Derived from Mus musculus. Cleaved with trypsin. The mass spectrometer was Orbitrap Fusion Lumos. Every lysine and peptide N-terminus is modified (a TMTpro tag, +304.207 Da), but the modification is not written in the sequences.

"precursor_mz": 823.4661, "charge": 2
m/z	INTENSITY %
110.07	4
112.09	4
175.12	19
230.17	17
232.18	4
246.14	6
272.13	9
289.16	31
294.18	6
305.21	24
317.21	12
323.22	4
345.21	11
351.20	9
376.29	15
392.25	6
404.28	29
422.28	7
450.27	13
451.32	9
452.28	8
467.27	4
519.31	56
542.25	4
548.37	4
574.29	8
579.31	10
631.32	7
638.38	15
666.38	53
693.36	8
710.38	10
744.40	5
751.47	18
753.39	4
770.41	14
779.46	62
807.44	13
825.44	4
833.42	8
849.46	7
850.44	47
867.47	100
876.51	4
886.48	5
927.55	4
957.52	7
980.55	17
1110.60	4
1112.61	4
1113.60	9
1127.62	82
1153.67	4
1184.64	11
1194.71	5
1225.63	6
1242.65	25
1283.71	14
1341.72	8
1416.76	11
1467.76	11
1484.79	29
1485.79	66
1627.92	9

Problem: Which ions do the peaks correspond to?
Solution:
ion	m/z
imm. R-NH3	112.09
y1	175.12
y2-NH3	272.13
y2	289.16
internal PPV	294.18
whole tag	305.21
internal PPVG	351.20
a1	376.29
b1	404.28
internal PPVGV	450.27
b2	519.31
y5	574.29
internal PPVGVE	579.31
a3	638.38
b3	666.38
a4	751.47
y7-NH3	753.39
y7	770.41
b4	779.46
y8-H2O	849.46
y8-NH3	850.44
y8	867.47
b5	876.51
y9	980.55
y10-NH3	1110.60
y10	1127.62
y11-NH3	1225.63
y11	1242.65

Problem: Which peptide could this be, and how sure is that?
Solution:
* VDFLPPVGVENR [0.99]